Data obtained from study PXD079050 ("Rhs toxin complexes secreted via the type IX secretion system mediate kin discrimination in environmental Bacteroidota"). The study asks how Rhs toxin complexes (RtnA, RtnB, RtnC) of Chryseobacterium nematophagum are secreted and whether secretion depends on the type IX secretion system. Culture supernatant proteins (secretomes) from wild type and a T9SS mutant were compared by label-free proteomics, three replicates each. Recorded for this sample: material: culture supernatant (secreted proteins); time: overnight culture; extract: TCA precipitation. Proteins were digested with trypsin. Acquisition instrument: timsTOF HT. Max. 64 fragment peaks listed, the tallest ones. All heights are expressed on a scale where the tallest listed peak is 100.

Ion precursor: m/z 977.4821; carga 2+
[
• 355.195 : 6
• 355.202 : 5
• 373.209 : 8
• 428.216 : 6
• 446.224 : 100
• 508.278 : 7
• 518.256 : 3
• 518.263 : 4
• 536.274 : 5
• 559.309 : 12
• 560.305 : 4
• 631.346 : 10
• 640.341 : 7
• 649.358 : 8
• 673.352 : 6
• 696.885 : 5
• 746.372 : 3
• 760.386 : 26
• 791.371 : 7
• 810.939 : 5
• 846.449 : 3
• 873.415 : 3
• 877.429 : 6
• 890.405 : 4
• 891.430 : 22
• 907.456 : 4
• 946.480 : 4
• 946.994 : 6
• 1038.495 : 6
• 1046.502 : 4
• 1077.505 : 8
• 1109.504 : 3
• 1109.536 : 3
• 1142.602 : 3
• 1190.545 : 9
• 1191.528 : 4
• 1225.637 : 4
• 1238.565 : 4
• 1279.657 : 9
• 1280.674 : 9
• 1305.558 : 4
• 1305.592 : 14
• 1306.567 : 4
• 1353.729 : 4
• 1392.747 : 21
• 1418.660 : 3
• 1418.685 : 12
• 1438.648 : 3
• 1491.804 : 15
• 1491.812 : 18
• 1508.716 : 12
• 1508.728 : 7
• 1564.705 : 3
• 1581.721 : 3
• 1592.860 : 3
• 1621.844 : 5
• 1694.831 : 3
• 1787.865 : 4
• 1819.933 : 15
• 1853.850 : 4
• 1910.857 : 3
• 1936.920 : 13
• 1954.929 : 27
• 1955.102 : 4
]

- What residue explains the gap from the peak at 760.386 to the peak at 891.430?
  It works out to 131.044, which fits methionine (M) (residue mass 131.040).

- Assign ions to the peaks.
  446.224: y4, 559.309: y5 +I, 673.352: y6 +N, 760.386: y7 +S, 891.430: y8 +M, 1077.505: y9 +W, 1305.592: y11 +NN, 1418.685: y12 +L, 1581.721: y13 +Y, 791.371: y13++, 1694.831: y14 +I, 373.209: b4, 536.274: b5 +Y, 649.358: b6 +L, 877.429: b8 +NN, 1508.716: b13, 428.216: y4-H2O, 873.415: y8-H2O, 1564.705: y13-NH3, 355.195: b4-H2O, 518.263: b5-H2O, 631.346: b6-H2O, 746.372: b7-NH3, 1046.502: b9-NH3, 508.278: a5

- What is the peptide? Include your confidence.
  ATSIYLNNWMSNIPDSK (firm, 99%)

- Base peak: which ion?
  The peak at m/z 446.224 is the ion y4, which here means the last 4 residues (PDSK), charge 1+.

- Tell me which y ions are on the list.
  y4, y5, y6, y7, y8, y9, y11, y12, y13 and y14.

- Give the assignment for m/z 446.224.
  m/z 446.224 is due to y4, that is, the last 4 residues (PDSK), charge 1+.

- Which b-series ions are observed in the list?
  b4, b5, b6, b8 and b13.